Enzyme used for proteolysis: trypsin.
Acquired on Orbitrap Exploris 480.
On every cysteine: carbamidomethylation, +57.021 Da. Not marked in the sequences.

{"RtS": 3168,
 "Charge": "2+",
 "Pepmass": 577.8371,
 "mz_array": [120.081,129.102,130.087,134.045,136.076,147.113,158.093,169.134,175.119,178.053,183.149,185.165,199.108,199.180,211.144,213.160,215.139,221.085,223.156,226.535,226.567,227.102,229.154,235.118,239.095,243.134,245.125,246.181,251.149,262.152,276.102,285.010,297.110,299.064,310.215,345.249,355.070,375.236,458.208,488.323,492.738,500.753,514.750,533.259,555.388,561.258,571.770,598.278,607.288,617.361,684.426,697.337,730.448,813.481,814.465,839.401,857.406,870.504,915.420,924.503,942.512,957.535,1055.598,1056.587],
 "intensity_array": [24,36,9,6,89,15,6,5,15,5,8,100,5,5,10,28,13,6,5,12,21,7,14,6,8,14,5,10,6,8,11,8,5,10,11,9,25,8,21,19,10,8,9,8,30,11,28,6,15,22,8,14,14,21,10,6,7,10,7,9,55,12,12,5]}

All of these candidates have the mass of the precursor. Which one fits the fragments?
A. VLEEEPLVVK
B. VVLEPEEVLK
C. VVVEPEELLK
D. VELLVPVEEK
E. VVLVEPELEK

Candidate A, VLEEEPLVVK.

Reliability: confident
Ion assignments: y1 at 147.11; y2 at 246.18; y3 at 345.25; y5 at 555.39; y6 at 684.43; y7 at 813.48; y8 at 942.51; y9 at 1055.60; b2 at 213.16; b6 at 697.34; y1-H2O at 129.10; y1-NH3 at 130.09; y2-NH3 at 229.15; y8-H2O at 924.50; a2 at 185.17; int(PLV) at 310.22